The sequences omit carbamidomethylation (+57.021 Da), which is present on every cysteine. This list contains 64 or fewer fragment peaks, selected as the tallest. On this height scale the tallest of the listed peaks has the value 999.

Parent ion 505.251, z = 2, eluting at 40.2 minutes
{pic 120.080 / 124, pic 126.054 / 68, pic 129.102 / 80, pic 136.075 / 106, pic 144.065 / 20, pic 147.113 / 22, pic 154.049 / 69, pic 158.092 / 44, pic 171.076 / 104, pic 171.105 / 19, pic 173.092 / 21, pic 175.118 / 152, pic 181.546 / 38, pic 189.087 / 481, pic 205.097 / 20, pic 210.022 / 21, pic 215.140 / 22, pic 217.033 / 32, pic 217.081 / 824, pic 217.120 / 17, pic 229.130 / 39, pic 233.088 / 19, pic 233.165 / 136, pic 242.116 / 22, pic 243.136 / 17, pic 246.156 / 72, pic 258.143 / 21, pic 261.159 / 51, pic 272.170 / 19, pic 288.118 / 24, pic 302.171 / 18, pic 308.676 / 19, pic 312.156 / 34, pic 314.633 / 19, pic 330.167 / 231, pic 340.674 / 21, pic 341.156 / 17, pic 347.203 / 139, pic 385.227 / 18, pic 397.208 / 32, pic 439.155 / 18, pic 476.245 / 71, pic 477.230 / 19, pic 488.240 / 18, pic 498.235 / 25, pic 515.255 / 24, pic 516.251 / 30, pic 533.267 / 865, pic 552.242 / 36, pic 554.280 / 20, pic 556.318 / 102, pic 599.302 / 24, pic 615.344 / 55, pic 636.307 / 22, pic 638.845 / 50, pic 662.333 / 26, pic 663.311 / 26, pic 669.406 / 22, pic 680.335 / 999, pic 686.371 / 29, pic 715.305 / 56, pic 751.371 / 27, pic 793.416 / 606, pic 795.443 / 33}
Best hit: SELFGETAR
Reliability: confident, 99%
Mods: none | Formula: C43H68N12O16 | Share of listed intensity explained: 79% | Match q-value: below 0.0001 | Observed mass: 1008.487 Da
Assignments: imm. F at 120.080 | y1-NH3+ at 158.092 | TA internal at 173.092 | y1+ at 175.118 | a2+ at 189.087 | FG internal at 205.097 | b2+ at 217.081 | y2-NH3+ at 229.130 | LF-CO internal at 233.165 | y2+ at 246.156 | LF internal at 261.159 | GET internal at 288.118 | a3+ at 302.171 | b3-H2O+ at 312.156 | b3+ at 330.167 | y6++ at 340.674 | y3+ at 347.203 | y7++ at 397.208 | y4+ at 476.245 | b4+ at 477.230 | y5-H2O+ at 515.255 | b5-H2O+ at 516.251 | y5+ at 533.267 | y6-H2O+ at 662.333 | y6+ at 680.335 | y7+ at 793.416

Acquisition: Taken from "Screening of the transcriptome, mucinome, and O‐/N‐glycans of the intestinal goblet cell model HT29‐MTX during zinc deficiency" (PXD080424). Sample organism: Homo sapiens. Digested with trypsin. Note that the data were acquired on Orbitrap Eclipse with HCD fragmentation.